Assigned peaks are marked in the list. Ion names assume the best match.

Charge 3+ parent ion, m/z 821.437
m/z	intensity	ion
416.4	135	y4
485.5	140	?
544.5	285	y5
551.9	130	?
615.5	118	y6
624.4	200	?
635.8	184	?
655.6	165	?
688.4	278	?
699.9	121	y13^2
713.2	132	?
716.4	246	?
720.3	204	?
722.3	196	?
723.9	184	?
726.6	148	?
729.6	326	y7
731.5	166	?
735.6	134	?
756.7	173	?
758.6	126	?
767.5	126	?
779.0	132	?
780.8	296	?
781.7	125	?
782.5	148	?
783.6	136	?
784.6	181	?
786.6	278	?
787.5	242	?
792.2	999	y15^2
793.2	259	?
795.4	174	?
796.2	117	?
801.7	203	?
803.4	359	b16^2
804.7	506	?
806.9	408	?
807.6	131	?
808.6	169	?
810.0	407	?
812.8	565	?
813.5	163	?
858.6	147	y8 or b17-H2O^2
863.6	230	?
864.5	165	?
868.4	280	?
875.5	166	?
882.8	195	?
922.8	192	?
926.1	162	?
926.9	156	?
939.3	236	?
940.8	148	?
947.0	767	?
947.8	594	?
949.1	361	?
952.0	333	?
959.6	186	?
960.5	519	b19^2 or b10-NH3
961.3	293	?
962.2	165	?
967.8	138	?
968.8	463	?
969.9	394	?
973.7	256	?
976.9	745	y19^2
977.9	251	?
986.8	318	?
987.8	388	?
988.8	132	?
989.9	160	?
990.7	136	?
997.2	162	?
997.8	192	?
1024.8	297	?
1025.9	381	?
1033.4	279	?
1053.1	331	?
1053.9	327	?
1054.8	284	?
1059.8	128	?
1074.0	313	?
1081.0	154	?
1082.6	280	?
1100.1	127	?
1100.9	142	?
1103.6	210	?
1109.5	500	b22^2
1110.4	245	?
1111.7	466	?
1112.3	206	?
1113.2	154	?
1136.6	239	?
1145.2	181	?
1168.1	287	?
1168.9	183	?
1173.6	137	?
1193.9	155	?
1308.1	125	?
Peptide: AVLNIGPSQPSELGIQENAQGLAR
Confidence in the match: 0.99
Molecular formula: C105H176N32O36 | Monoisotopic mass: 2461.2925 Da | Precursor neutral mass: 2461.289 Da

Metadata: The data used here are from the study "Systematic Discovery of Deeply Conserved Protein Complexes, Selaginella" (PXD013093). Source organism: Selaginella moellendorffii. Recorded for this sample: run type: fraction series; material: green tissue; extract: native protein extract, size exclusion chromatography; fraction: SEC fraction 33. Peptides were produced with trypsin as the protease. The instrument in this experiment was Orbitrap Fusion Lumos. Fragment tolerance: 0.5 m/z.